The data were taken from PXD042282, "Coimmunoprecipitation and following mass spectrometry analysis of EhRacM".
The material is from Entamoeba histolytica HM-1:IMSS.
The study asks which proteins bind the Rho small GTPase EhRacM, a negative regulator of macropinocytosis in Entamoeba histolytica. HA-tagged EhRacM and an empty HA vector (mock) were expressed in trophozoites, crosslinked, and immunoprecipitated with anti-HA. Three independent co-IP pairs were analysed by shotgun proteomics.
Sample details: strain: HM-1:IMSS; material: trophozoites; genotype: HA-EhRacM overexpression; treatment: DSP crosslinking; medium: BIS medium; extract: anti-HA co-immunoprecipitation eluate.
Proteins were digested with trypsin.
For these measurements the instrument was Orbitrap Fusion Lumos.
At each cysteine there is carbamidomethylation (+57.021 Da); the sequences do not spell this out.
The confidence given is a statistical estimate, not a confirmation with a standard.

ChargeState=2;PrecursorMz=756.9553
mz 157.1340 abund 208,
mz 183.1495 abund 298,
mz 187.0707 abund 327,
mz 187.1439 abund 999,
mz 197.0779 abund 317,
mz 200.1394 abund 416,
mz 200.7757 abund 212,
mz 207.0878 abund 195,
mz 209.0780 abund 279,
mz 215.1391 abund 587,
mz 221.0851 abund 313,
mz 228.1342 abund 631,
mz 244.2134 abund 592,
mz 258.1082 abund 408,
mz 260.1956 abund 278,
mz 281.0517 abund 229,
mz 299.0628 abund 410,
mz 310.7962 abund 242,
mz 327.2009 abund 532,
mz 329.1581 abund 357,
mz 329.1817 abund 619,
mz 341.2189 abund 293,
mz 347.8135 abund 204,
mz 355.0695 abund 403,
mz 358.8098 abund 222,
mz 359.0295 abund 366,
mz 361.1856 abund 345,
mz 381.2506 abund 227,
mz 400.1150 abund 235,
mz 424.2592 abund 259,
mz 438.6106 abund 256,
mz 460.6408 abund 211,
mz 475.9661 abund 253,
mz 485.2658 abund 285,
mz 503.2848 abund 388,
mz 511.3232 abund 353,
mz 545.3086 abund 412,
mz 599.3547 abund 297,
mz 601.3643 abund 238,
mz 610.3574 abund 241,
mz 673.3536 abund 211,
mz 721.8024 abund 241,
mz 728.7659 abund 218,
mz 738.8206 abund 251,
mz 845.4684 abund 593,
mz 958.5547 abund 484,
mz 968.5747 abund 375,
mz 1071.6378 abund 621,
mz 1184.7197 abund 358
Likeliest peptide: TLNLLIQTLNELK, 0.99
Formula: C68H121N17O21 | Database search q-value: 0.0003 | Source protein: TLDc domain-containing protein (EHI_000790, C4LZC8) | Taxon: Entamoeba histolytica | Measured neutral mass: 1511.896 Da
What each peak is: 187.1439 a2 | 215.1391 b2 | 260.1956 y2 | 329.1817 b3 | 341.2189 LNL internal | 424.2592 b4-H2O | 485.2658 y4-H2O | 503.2848 y4 | 845.4684 y7 | 958.5547 y8 | 1071.6378 y9 | 1184.7197 y10